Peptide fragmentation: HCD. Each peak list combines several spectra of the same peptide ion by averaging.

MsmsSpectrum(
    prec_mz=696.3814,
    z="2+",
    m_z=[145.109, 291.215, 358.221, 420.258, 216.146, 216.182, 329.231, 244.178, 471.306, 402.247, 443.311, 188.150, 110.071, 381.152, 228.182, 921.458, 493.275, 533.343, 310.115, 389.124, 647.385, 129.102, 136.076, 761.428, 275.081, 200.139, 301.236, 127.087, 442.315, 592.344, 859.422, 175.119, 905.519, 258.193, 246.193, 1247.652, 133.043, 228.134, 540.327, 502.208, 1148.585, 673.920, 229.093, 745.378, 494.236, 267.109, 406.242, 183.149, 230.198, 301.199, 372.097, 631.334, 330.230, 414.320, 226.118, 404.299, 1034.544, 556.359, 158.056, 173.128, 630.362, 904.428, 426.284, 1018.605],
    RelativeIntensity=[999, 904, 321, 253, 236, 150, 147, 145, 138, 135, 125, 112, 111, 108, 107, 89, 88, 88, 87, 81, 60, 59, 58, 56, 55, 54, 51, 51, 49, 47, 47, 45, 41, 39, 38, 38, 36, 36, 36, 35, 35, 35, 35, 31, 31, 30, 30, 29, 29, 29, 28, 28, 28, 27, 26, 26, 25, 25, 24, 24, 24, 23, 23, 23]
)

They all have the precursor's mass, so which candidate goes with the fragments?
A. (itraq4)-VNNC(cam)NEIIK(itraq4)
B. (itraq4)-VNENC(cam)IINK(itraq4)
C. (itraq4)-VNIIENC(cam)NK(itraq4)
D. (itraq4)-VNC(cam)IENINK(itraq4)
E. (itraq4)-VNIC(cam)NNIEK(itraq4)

Answer: E
Matched ions (b and y): 6 for A, 6 for B, 7 for C, 7 for D and 14 for E.

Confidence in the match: 0.99
Peak identities: immonium C(cam) 133.043, tag ion 145.109, internal-NI-CO 200.139, a1 216.182, internal-NI 228.134, internal-NN 229.093, b1 244.178, internal-C(cam)N 275.081, y1 291.215, a2 330.230, b2 358.221, internal-C(cam)NN 389.124, y2-H2O 402.247, y2 420.258, a3 443.311, b3 471.306, internal-NIC(cam)N 502.208, y3 533.343, y4-NH3 630.362, b4 631.334, y4 647.385, b5 745.378, y5 761.428, b6 859.422, y6-NH3 904.428, y6 921.458, y7 1034.544, y8 1148.585